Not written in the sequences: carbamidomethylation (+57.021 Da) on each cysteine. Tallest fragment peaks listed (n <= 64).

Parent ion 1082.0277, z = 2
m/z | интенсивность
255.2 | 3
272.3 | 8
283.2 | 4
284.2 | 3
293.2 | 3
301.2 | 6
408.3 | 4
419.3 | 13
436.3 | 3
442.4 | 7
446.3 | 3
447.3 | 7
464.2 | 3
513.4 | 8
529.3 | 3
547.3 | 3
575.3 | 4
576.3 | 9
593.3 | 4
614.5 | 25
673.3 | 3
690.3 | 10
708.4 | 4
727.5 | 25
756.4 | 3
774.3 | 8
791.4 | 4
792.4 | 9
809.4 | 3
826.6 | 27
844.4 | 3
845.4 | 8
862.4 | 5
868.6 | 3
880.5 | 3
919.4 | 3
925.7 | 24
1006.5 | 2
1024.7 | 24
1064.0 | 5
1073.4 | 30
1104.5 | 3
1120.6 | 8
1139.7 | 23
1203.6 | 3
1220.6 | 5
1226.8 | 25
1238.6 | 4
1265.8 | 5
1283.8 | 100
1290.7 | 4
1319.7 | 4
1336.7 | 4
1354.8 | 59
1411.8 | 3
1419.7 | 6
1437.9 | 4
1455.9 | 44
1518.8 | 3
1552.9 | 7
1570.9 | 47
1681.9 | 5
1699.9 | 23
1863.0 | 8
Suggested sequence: QGDYEDTAGSDVVVITAGIPR [firm, 99%]
Modifications: none
Formula: C92H147N25O35
Theoretical neutral mass: 2162.0491 Da
Precursor error: -3.8 ppm
Intensity explained: 88%
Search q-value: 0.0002
Neutral mass: 2162.041 Da
Annotation: 255.2 -> y2-NH3, 272.3 -> y2, 283.2 -> b3-H2O, 301.2 -> b3, 436.3 -> a4, 442.4 -> y4, 446.3 -> b4-H2O, 447.3 -> b4-NH3, 464.2 -> b4, 513.4 -> y5, 575.3 -> b5-H2O, 576.3 -> b5-NH3, 593.3 -> b5, 614.5 -> y6, 690.3 -> b6-H2O, 708.4 -> b6, 727.5 -> y7, 791.4 -> b7-H2O, 792.4 -> b7-NH3, 809.4 -> b7, 826.6 -> y8, 862.4 -> b8-H2O, 880.5 -> b8, 919.4 -> b9-H2O, 925.7 -> y9, 1006.5 -> b10-H2O, 1024.7 -> y10, 1073.4 -> parent-H2O(2+), 1139.7 -> y11, 1220.6 -> b12-H2O, 1226.8 -> y12, 1238.6 -> b12, 1265.8 -> y13-H2O, 1283.8 -> y13, 1319.7 -> b13-H2O, 1354.8 -> y14, 1419.7 -> b14-NH3, 1437.9 -> y15-H2O, 1455.9 -> y15, 1552.9 -> y16-H2O, 1570.9 -> y16, 1681.9 -> y17-H2O, 1699.9 -> y17, 1863.0 -> y18

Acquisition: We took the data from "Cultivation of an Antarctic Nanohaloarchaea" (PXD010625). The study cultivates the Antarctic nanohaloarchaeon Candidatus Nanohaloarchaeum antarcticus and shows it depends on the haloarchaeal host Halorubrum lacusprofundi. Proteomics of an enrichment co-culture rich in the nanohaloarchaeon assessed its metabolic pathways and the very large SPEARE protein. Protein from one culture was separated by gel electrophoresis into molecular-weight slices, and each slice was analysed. Recorded for this sample: run type: fraction series; organism: Candidatus Nanohaloarchaeum antarcticus with Halorubrum lacusprofundi (enrichment co-culture); material: cells (whole cell protein extract); extract: SDS-PAGE gel slice, in-gel trypsin digest; fraction: gel slice below 52 kDa. The digest was prepared with trypsin. Measured on Orbitrap Fusion Lumos. The fragment scans are low resolution (about ±0.5 m/z).